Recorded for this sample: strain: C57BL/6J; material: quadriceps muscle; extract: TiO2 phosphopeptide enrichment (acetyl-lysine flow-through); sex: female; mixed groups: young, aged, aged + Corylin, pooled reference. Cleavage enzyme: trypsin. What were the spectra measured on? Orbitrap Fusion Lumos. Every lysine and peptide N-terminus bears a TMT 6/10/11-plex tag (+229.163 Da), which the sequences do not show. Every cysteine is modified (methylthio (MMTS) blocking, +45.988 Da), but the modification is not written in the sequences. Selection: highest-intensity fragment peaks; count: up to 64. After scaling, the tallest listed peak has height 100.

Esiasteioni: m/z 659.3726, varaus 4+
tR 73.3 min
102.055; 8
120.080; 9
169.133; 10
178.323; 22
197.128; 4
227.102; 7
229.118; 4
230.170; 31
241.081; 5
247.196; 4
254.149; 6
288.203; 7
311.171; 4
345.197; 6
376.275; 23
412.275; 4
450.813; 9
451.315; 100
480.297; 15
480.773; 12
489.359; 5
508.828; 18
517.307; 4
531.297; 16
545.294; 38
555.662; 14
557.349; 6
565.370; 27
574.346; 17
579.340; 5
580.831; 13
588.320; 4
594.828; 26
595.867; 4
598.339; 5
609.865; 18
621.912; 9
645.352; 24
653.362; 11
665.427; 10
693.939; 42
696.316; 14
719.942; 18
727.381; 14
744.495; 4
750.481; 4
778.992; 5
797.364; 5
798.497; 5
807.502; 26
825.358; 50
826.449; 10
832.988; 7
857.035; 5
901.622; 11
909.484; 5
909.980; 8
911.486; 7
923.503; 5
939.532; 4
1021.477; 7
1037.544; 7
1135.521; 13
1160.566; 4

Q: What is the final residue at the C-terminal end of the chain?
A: K, that is, lysine.

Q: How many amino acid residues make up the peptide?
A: Peptide length = 19 residues.

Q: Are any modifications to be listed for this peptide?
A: Yes. To report: phosphorylation on S1.

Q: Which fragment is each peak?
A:
376.275 y1 +K
901.622 y4 +PAK
451.315 y4²⁺
508.828 y5²⁺ +D
565.370 y6²⁺ +L
621.912 y7²⁺ +L
665.427 y8²⁺ +S
693.939 y9²⁺ +G
750.481 y10²⁺ +L
778.992 y11²⁺ +G
807.502 y12²⁺ +G
857.035 y13²⁺ +V
696.316 b4
825.358 b5 +E
1021.477 b7 +PV
1135.521 b9 +GG
798.497 y12-H2O²⁺
412.275 b2-H3PO4
598.339 b4-H3PO4
727.381 b5-H3PO4
923.503 b7-H3PO4
1037.544 b9-H3PO4
797.364 a5
169.133 int(PV-CO)
197.128 int(PV)
227.102 int(EP)
229.118 int(LD)
254.149 int(PVG)
311.171 int(PVGG)
102.055 immonium E
230.170 whole tag

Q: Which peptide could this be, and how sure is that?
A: S[Phospho]LGEEPVGGLGSLLDPAKK
Certainty: confident
Close rivals: none close

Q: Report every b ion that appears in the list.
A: b4, b5, b7 and b9.

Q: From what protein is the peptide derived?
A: SH3 and multiple ankyrin repeat domains protein 3 (Shank3, Q4ACU6), residues 1510 to 1528.